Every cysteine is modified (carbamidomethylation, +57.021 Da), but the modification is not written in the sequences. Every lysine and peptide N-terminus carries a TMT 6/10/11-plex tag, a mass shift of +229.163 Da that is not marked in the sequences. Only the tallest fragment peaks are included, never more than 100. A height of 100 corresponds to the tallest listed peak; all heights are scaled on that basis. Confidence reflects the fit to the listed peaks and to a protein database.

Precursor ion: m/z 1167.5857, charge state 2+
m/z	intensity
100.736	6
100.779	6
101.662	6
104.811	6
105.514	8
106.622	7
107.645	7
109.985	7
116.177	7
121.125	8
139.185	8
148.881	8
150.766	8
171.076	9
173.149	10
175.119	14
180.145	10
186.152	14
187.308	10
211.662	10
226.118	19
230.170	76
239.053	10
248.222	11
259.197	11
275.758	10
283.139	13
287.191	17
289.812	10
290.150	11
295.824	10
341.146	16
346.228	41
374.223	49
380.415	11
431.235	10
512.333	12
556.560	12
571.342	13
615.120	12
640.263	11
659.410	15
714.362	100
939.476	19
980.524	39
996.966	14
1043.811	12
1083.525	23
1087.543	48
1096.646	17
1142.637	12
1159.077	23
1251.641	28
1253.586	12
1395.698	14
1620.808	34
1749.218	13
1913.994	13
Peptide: GSPGADGPAGSP(ox)GTPGPQGIAGQR
How sure: uncertain
Observed mass: 2333.157 Da
Marked peaks: b6 714.362, intact tag 230.170, b2 374.223, a2 346.228, y10 980.524, y18 1620.808, y13 1251.641, b11 1083.525, precursor-NH3++ 1159.077, b9 939.476, internal PQ 226.118, b1 287.191, internal PGAD 341.146, y15 1395.698, y1 175.119, internal GPQ 283.139, b13 1253.586, a1 259.197, y4 431.235, internal P(ox)G 171.076

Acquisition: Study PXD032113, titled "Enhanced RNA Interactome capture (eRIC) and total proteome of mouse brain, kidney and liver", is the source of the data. The sample was prepared from Mus musculus. Ex vivo enhanced RNA interactome capture (eRIC) was used to define the RNA-bound proteomes of mouse brain, kidney and liver, comparing UV-crosslinked organ cryosections with non-crosslinked controls and with the total proteome input. Experimental condition: strain: C57BL/6J; genotype: wild type. Proteins were proteolysed with trypsin. For these measurements the instrument was Orbitrap Fusion Lumos.